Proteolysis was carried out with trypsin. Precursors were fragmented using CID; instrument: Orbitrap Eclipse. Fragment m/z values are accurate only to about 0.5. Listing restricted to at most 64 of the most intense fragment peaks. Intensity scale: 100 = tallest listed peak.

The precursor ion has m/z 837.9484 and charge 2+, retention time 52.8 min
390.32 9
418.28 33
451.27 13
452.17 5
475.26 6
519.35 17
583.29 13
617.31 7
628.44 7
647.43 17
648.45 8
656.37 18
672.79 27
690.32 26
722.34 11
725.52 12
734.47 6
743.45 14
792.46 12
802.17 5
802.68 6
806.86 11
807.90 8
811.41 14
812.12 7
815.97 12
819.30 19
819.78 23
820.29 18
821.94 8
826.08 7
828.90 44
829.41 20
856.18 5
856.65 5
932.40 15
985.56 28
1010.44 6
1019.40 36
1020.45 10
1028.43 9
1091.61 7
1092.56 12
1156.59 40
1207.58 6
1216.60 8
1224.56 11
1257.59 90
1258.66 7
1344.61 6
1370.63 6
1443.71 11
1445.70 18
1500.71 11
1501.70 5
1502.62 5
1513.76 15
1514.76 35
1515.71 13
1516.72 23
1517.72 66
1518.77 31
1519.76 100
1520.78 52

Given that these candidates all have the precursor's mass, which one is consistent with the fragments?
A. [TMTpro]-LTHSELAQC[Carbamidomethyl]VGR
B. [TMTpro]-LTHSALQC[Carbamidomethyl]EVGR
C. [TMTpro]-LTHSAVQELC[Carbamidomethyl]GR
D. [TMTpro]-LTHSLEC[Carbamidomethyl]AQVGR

D fits best.

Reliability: 99%
Peaks accounted for: 1257.59 = y11; 828.90 = p-H2O 2+; 1156.59 = y10; 1019.40 = y9; 418.28 = b1; 985.56 = b6; 690.32 = y6; 819.30 = y7; 656.37 = b3; 519.35 = b2; 932.40 = y8; 743.45 = b4; 725.52 = b4-H2O; 1500.71 = b11; 722.34 = b10 2+; 1443.71 = b10; 1020.45 = y9 13C; 390.32 = a1; 1216.60 = b8; 628.44 = a3; 1258.66 = y11 13C; 1344.61 = b9; 856.65 = b5; 1501.70 = b11 13C